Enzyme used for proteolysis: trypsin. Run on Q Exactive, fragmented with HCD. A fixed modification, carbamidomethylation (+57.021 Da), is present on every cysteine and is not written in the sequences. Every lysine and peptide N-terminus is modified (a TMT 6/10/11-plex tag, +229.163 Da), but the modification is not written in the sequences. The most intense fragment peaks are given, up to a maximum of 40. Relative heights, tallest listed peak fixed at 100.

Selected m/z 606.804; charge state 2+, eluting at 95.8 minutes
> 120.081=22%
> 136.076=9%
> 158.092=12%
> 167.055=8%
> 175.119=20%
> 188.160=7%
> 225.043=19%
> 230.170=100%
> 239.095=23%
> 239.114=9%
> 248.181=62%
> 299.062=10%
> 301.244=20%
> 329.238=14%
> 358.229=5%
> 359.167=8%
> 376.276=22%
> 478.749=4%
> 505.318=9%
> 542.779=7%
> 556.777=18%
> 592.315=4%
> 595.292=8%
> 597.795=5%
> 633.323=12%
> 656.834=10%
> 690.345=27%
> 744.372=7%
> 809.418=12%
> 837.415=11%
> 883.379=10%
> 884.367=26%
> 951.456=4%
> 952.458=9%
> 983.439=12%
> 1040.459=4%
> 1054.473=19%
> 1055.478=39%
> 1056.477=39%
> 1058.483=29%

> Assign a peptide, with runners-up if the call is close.
#1 VGSCGFNSR | 0.99

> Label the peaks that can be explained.
175.119,y(1)
884.367,y(8)
329.238,b(1)
633.323,b(4)
690.345,b(5)
837.415,b(6)
951.456,b(7)
158.092,y(1)-NH3
359.167,y(3)-NH3
301.244,a(1)
809.418,a(6)
597.795,precursor-H2O++
120.081,imm F
230.170,whole tag

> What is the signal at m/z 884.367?
At m/z 884.367 the ion is y(8), which denotes the last 8 residues (GSCGFNSR), charge 1+.

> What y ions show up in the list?
y1 and y8.

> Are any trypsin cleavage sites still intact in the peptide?
No.

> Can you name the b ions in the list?
b1, b4, b5, b6 and b7.